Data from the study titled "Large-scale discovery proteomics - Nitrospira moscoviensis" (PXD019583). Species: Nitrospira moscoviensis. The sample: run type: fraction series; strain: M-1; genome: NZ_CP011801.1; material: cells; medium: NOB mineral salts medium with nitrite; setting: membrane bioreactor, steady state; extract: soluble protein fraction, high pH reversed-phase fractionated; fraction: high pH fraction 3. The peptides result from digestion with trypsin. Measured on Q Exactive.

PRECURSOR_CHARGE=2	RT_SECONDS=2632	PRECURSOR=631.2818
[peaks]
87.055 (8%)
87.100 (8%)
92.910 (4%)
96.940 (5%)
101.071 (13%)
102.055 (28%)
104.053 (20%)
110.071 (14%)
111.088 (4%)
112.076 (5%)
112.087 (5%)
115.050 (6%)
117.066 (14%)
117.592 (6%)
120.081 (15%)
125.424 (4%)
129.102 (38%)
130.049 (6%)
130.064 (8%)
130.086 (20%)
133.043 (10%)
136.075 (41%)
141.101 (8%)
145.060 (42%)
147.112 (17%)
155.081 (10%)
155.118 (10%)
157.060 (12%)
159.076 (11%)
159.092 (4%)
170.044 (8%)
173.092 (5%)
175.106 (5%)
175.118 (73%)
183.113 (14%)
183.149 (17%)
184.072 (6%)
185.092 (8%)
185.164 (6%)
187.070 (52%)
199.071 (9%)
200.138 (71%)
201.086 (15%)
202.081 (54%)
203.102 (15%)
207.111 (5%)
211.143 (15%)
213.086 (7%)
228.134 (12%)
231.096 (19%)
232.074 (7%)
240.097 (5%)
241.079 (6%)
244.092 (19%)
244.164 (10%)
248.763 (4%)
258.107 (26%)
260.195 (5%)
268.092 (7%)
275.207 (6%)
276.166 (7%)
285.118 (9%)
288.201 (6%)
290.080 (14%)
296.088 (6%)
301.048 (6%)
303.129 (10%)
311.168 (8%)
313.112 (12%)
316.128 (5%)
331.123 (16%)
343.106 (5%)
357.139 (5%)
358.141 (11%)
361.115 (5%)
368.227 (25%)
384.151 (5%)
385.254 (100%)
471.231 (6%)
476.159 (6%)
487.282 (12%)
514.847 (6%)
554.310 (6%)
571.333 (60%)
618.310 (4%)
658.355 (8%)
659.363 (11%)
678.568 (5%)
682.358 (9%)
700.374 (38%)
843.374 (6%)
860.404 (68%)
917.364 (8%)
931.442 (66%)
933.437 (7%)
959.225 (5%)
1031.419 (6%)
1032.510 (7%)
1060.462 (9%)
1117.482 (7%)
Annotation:
m/z 175.118: y1
m/z 288.201: y2
m/z 385.254: y3
m/z 571.333: y4
m/z 700.374: y5
m/z 860.404: y6
m/z 931.442: y7
m/z 145.060: b2
m/z 202.081: b3
m/z 331.123: b4
m/z 368.227: y3-NH3
m/z 554.310: y4-NH3
m/z 682.358: y5-H2O
m/z 843.374: y6-NH3
m/z 184.072: b3-H2O
m/z 313.112: b4-H2O
m/z 384.151: b5-H2O
m/z 117.066: a2
m/z 303.129: a4
m/z 87.055: GG-CO internal
m/z 115.050: GG internal
m/z 159.076: GE-CO internal
m/z 173.092: EA-CO internal
m/z 183.149: PI-CO internal
m/z 187.070: GE internal
m/z 201.086: EA internal
m/z 211.143: PI internal
m/z 232.074: AC(cam) internal
m/z 240.097: GEA-H2O internal
m/z 244.092: GGE internal
m/z 258.107: GEA internal
m/z 290.080: C(cam)E internal
m/z 316.128: EW internal
m/z 343.106: EAC(cam)-H2O internal
m/z 361.115: EAC(cam) internal
m/z 476.159: C(cam)EW internal
m/z 102.055: Imm-E
m/z 112.087: Imm-R-NH3
m/z 133.043: Imm-C(cam)
m/z 159.092: Imm-W
Suggested sequence: SGGEAC(cam)EWPIR
Posterior probability: 0.99
Other candidates: none
Modified residues: carbamidomethylation on C6
Monoisotopic mass: 1260.5557 Da
Protein's organism: Nitrospira moscoviensis
Precursor neutral mass: 1260.549 Da